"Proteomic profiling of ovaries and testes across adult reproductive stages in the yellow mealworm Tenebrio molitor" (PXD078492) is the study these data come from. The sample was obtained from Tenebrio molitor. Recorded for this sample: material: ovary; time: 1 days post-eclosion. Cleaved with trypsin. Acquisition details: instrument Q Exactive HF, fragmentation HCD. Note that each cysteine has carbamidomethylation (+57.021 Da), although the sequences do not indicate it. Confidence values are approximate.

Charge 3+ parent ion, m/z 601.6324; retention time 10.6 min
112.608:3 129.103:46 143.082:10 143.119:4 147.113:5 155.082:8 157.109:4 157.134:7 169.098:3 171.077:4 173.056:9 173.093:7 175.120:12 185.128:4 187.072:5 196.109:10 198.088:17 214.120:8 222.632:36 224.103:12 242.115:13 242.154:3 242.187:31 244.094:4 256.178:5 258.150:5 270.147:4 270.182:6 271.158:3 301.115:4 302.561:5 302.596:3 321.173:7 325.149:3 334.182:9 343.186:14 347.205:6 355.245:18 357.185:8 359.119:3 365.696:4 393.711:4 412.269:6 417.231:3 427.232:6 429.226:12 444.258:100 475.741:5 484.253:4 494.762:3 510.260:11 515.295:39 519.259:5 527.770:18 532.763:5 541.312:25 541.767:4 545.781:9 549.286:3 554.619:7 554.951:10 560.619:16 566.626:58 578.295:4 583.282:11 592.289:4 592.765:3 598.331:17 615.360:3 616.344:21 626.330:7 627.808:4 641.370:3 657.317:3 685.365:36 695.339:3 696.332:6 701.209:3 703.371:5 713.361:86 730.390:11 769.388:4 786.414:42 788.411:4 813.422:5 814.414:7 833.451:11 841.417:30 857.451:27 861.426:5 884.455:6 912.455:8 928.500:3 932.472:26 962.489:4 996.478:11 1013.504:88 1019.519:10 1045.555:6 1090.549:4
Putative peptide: unknown
Precursor neutral mass: 1801.875 Da